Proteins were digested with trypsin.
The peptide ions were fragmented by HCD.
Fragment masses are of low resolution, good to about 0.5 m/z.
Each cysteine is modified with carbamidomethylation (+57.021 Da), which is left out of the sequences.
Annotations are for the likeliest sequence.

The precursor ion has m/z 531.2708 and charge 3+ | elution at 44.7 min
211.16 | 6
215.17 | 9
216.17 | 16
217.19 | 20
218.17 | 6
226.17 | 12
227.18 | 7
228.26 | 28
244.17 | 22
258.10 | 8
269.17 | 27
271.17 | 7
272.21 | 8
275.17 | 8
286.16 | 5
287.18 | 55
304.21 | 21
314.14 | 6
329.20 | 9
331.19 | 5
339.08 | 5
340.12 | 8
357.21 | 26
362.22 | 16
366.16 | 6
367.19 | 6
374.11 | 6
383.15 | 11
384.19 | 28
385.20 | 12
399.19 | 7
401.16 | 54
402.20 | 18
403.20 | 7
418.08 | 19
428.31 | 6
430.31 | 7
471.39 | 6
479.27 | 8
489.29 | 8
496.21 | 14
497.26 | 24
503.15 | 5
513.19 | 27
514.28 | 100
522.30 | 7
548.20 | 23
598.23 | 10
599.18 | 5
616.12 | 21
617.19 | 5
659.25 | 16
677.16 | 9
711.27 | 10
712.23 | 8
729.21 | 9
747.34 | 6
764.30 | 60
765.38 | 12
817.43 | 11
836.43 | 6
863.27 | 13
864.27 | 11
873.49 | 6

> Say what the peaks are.
764.30 [y6] | 548.20 [y4] | 616.12 [b6 or b11^2] | 659.25 [b12^2 or y5-18] | 362.22 [y3] | 863.27 [y7] | 765.38 [y6+i] | 598.23 [b6-18] | 677.16 [y5] | 215.17 [b2] | 729.21 [b7] | 329.20 [b3] | 275.17 [y2] | 258.10 [y2-17] | 430.31 [b4] | 747.34 [y6-17] | 339.08 [y5^2]

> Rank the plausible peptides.
#1 TLNTADIVSEWSQK: high

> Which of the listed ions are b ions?
b2, b3, b4 and b7.

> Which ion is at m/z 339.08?
That peak, m/z 339.08, is y5^2: the last 5 residues (EWSQK), charge 2+.

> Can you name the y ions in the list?
y2, y3, y4, y5, y6 and y7.